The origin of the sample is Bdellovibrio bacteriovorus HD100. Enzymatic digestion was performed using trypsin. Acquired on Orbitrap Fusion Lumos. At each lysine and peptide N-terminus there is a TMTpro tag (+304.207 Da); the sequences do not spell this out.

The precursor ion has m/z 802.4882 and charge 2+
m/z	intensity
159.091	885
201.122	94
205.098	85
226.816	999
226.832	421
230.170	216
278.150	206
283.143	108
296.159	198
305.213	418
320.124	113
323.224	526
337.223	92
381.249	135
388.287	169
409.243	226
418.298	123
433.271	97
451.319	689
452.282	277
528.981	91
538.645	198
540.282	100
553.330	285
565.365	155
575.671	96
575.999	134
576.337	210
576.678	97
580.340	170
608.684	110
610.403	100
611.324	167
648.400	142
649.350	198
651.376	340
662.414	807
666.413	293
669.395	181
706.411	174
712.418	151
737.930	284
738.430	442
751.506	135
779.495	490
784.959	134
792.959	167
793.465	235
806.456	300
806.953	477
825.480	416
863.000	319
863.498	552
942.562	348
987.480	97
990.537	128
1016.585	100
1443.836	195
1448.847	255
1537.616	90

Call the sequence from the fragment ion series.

The uncharged mass of the precursor at m/z 802.4882 (2+) is 1602.962 Da.

Series: y; read from: C-terminus; start: water plus a proton (19.018):
y1 451.319: +432.301 = K(+304.21)
y2 565.365: +114.046 = N
y3 662.414: +97.049 = P
y4 825.480: +163.066 = Y
From the final y ion to the full peptide (MH+): 778.49 = an unresolved gap

b ladder from the N-terminus, baseline proton = 1.007:
b1 452.282: +451.275 = F with the terminal +304.21
b2 553.330: +101.048 = T
b3 666.413: +113.083 = L/I
b4 779.495: +113.082 = L/I
b5 942.562: +163.067 = Y
Going from the last b ion to the whole peptide (MH+ minus water): 643.40 = an unresolved gap

The matched peptide reads FTLIYPNK and has a calculated mass of 1602.963 Da. Caveat: nothing in these steps tells L from I.

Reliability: 99%
Ions assigned: intact tag = 305.21 | y1 = 451.32 | b1 = 452.28 | b2 = 553.33 | y2 = 565.37 | b3-H2O = 648.40 | y3 = 662.41 | b3 = 666.41 | a4 = 751.51 | b4 = 779.50 | y4 = 825.48 | b5 = 942.56